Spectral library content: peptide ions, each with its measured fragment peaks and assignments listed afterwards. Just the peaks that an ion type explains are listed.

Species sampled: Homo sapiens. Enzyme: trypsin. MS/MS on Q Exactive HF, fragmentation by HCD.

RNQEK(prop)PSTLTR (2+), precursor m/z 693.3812
112.088;0.056 = Imm-R-NH3
157.109;0.094 = y1-H2O
175.120;0.446 = y1
259.141;0.097 = y2-NH3
528.253;0.131 = b4
657.359;0.061 = y6-NH3
674.372;0.100 = y6
684.362;0.234 = precursor-H2O^2+
684.867;1.000 = precursor-NH3^2+
712.382;0.200 = b5
858.505;0.150 = y7
997.515;0.072 = b8
1110.580;0.048 = b9
1211.646;0.119 = b10
1229.651;0.132 = y10
How sure: 0.90

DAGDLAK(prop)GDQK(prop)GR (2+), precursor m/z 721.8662
159.077;0.280 = a2
175.119;0.105 = y1
187.072;0.224 = b2
232.141;0.156 = y2
244.094;0.122 = b3
256.167;0.066 = internal AK(prop)
357.177;0.091 = internal K(prop)GD
359.120;0.373 = b4
369.250;0.077 = internal LAK(prop)
416.262;0.066 = y3
444.209;0.084 = a5
450.749;0.076 = y7^2+
472.204;0.112 = b5
543.240;0.116 = b6
544.324;0.171 = y4
659.350;0.118 = y5
716.370;1.000 = y6
727.364;0.048 = b7
900.491;0.670 = y7
971.529;0.639 = y8
1084.612;0.118 = y9
How sure: 0.90

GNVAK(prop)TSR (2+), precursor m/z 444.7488
72.082;0.358 = Imm-V
143.118;0.042 = internal VA-CO
144.078;0.047 = a2
155.046;0.205 = b2-NH3
171.114;0.040 = internal VA
172.072;0.928 = b2
175.120;0.102 = y1
243.146;0.067 = a3
254.114;0.080 = b3-NH3
256.166;0.039 = internal AK(prop)
262.152;0.090 = y2
271.141;0.196 = b3
274.164;0.062 = y4^2+
309.684;0.067 = y5^2+
325.153;0.048 = b4-NH3
346.173;0.024 = y3-NH3
359.218;0.054 = y6^2+
363.199;0.356 = y3
529.308;0.028 = y4-H2O
547.321;0.632 = y4
600.348;0.028 = y5-H2O
618.359;1.000 = y5
717.427;0.197 = y6
How sure: 0.90

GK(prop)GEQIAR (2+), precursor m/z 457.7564
102.056;0.021 = Imm-E
112.088;0.019 = Imm-R-NH3
158.093;0.020 = y1-NH3
175.120;0.140 = y1
214.156;0.027 = a2
225.124;0.190 = b2-NH3
242.151;0.501 = b2
246.156;0.046 = y2
299.172;0.025 = b3
371.192;0.065 = internal K(prop)GE
410.206;0.037 = b4-H2O
429.247;0.041 = y7^2+
487.300;0.082 = y4
655.352;0.158 = y6-H2O
673.364;1.000 = y6
How sure: 0.90